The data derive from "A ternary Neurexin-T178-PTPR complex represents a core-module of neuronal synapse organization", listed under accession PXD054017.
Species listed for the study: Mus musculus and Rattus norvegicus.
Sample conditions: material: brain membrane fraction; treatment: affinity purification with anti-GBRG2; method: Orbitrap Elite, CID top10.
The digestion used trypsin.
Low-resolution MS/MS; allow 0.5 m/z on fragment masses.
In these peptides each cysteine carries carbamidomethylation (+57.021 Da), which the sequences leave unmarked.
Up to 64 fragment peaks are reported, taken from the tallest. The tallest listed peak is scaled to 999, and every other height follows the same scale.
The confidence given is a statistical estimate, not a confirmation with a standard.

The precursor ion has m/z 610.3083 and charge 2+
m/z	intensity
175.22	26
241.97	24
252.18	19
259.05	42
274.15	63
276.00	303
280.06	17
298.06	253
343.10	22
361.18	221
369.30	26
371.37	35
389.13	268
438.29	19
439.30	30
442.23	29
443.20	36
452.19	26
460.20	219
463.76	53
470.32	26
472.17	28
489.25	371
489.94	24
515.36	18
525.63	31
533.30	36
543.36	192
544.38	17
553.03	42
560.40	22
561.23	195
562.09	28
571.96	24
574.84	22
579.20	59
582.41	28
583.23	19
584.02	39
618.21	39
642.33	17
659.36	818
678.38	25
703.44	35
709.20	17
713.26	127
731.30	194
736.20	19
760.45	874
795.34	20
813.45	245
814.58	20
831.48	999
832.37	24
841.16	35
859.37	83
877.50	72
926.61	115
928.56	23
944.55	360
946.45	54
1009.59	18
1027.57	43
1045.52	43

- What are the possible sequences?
  DCIATGIQSVR
How sure: 0.99

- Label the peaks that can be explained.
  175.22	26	y1
241.97	24	?
252.18	19	?
259.05	42	b2-NH3
274.15	63	y2
276.00	303	b2
280.06	17	?
298.06	253	?
343.10	22	y3-H2O
361.18	221	y3
369.30	26	?
371.37	35	?
389.13	268	b3
438.29	19	?
439.30	30	?
442.23	29	b4-H2O
443.20	36	?
452.19	26	?
460.20	219	b4
463.76	53	?
470.32	26	?
472.17	28	y4-NH3
489.25	371	y4
489.94	24	?
515.36	18	?
525.63	31	?
533.30	36	a5
543.36	192	?
544.38	17	?
553.03	42	?
560.40	22	?
561.23	195	b5
562.09	28	b5 isotope
571.96	24	?
574.84	22	?
579.20	59	?
582.41	28	?
583.23	19	?
584.02	39	?
618.21	39	b6
642.33	17	?
659.36	818	y6
678.38	25	?
703.44	35	?
709.20	17	?
713.26	127	b7-H2O
731.30	194	b7
736.20	19	?
760.45	874	y7
795.34	20	?
813.45	245	y8-H2O
814.58	20	y8-H2O isotope
831.48	999	y8
832.37	24	y8 isotope
841.16	35	?
859.37	83	b8
877.50	72	?
926.61	115	y9-H2O
928.56	23	?
944.55	360	y9
946.45	54	b9
1009.59	18	?
1027.57	43	b10-H2O
1045.52	43	b10

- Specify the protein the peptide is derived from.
  Aspartate beta-hydroxylase domain-containing protein 2 (Asphd2, Q80VP9, Mus musculus), residues 18 to 28; number of other genes with the same peptide: 1.

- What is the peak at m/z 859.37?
  Peak at m/z 859.37, assigned b8: the first 8 residues (DCIATGIQ), charge 1+.